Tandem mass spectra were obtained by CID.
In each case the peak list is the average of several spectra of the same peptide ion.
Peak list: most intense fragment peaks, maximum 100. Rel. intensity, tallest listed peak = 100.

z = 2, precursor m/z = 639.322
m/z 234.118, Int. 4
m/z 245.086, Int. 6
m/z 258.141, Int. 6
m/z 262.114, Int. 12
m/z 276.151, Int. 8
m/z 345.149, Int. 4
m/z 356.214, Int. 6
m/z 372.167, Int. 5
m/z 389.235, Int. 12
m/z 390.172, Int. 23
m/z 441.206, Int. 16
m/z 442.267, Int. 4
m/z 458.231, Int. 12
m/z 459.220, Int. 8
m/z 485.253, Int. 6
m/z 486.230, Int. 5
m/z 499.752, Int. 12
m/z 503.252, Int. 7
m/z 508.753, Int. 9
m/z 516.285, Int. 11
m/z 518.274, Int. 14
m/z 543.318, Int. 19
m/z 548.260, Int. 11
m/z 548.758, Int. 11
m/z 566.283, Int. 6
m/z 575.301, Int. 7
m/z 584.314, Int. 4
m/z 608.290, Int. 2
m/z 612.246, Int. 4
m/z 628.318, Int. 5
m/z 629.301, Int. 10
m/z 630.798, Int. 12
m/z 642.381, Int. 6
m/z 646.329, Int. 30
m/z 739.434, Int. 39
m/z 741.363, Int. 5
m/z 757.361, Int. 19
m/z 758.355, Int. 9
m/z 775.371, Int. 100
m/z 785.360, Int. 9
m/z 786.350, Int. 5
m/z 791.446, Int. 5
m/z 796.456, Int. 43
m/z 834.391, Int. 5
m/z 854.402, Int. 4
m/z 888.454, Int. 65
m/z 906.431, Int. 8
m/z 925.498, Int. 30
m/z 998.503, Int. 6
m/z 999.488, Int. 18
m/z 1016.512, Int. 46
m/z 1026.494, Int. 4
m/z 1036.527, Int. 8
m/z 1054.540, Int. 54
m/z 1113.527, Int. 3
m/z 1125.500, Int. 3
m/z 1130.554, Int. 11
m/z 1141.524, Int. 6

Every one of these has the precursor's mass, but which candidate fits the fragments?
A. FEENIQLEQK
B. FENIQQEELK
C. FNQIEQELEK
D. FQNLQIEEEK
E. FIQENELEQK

Option C, FNQIEQELEK.

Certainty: 0.99
Fragment matches: {"276.151": "y2", "389.235": "y3", "518.274": "y4", "646.329": "y5", "775.371": "y6", "888.454": "y7", "1016.512": "y8", "508.753": "y8^2", "1130.554": "y9", "262.114": "b2", "390.172": "b3", "503.252": "b4", "258.141": "y2-18", "628.318": "y5-18", "629.301": "y5-17", "757.361": "y6-18", "998.503": "y8-18", "999.488": "y8-17", "499.752": "y8-18^2", "245.086": "b2-17", "486.230": "b4-17", "234.118": "a2", "630.798": "parent-17^2", "372.167": "int ELE", "758.355": "y6-18 M+1"}